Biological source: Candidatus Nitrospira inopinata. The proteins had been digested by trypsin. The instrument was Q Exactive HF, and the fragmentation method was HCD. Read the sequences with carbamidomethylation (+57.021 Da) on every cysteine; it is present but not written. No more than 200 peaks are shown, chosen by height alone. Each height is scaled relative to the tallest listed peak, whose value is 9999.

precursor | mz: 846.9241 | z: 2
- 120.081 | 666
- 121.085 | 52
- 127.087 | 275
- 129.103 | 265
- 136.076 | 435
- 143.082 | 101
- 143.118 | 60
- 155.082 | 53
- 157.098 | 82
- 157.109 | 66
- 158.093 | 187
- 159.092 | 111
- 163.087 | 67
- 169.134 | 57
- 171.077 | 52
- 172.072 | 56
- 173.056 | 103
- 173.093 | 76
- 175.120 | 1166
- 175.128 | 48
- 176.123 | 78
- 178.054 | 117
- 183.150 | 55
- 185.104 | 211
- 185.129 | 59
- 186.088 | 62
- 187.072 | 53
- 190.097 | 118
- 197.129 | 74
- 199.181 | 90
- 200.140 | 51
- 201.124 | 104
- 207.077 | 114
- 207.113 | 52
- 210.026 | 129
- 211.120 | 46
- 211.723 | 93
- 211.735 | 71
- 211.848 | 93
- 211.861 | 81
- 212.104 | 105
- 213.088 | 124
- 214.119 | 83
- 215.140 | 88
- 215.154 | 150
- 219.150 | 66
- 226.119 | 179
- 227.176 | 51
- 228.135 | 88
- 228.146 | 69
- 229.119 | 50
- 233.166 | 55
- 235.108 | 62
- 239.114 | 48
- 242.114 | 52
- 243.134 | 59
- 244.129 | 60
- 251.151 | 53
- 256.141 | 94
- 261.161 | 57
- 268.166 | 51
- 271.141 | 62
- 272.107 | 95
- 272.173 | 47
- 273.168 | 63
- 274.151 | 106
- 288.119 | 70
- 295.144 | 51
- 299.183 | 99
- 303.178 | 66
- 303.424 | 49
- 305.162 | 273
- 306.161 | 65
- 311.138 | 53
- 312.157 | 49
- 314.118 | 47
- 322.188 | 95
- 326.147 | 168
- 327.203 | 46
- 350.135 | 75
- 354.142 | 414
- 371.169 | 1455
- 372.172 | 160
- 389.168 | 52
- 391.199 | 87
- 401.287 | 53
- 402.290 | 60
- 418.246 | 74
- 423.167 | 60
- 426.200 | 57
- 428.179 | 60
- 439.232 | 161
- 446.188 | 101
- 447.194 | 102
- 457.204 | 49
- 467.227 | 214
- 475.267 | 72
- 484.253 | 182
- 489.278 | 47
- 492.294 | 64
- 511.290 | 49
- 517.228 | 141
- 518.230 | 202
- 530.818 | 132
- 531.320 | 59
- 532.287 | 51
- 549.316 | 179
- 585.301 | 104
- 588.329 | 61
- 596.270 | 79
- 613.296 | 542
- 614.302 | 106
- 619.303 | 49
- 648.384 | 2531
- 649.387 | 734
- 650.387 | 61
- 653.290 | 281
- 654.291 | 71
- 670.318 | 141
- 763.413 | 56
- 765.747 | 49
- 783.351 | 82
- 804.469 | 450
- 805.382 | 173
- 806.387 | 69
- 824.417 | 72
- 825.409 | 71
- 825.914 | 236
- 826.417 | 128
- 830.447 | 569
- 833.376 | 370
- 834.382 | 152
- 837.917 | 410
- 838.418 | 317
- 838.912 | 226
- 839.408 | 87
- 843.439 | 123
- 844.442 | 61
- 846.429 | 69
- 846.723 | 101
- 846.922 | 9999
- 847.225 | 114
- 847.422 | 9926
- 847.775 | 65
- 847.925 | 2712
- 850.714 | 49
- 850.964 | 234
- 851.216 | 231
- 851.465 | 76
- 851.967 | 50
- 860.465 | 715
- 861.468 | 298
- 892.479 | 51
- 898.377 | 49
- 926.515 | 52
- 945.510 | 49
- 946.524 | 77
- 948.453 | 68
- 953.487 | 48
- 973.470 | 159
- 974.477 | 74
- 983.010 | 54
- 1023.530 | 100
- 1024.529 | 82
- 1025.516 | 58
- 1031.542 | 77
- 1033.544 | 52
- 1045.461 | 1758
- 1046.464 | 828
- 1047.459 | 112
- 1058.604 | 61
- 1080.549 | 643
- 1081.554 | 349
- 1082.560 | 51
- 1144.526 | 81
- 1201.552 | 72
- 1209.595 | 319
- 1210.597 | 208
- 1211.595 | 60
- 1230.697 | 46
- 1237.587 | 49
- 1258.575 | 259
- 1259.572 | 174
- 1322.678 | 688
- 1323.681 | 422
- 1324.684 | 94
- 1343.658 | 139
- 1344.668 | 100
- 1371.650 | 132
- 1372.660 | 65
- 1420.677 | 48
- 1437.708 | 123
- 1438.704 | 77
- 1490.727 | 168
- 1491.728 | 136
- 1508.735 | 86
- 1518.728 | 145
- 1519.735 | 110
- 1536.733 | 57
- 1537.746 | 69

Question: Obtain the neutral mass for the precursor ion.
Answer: The expression (m/z − 1.00728) × 2 evaluates to 1691.834 Da.

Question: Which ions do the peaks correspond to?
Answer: y1 at 175.120; y2 at 322.188; y4 at 492.294; y5 at 549.316; y6 at 648.384; y7 at 763.413; y8 at 860.465; y9 at 1023.530; y10 at 1080.549; y11 at 1209.595; y12 at 1322.678; y13 at 1437.708; y14 at 1508.735; b1 at 185.104; b2 at 256.141; b3 at 371.169; b4 at 484.253; b5 at 613.296; b6 at 670.318; b7 at 833.376; b9 at 1045.461; b10 at 1144.526; b11 at 1201.552; b12 at 1258.575; b13 at 1371.650; b14 at 1518.728; y1-17 at 158.093; y2-17 at 305.162; y3-17 at 418.246; y4-17 at 475.267; y5-17 at 532.287; y8-17 at 843.439; y13-17 at 1420.677; y14-18 at 1490.727; b2-17 at 239.114; b3-17 at 354.142; b4-17 at 467.227; b5-17 at 596.270; b6-17 at 653.290; b8-17^2 at 457.204; a1 at 157.109; a2 at 228.146; a5 at 585.301; a7 at 805.382; a13 at 1343.658; p-18^2 at 837.917; p^2 at 846.922; internal VG-28 at 129.103; internal VG at 157.098; internal AD at 187.072; internal DI-28 at 201.124; internal PD at 213.088; internal VGG at 214.119; internal IE-28 at 215.140; internal GGL at 228.135; internal DI at 229.119; internal LF-28 at 233.166; internal IE at 243.134; internal LF at 261.161; internal PDV at 312.157; internal VGGL at 327.203; internal EGY at 350.135; internal PDVGG at 426.200; immonium F at 120.081; immonium Y at 136.076; immonium F+i at 121.085; y1+i at 176.123; b3+i at 372.172; b5+i at 614.302; y6+i at 649.387; y6+2i at 650.387; b6-17+i at 654.291; a7+i at 806.387; b7+i at 834.382; p-18^2+i at 838.418; y8-17+i at 844.442; p^2+i at 847.422; p^2+2i at 847.925; y8+i at 861.468; y9+i at 1024.529; b9+i at 1046.464; b9+2i at 1047.459; y10+i at 1081.554; y10+2i at 1082.560; y11+i at 1210.597; y11+2i at 1211.595; b12+i at 1259.572; y12+i at 1323.681; y12+2i at 1324.684; a13+i at 1344.668; b13+i at 1372.660; y13+i at 1438.704; y14-18+i at 1491.728; b14+i at 1519.735

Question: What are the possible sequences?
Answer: [Formyl]-RADIEGYPDVGGLFR (confidence 85%)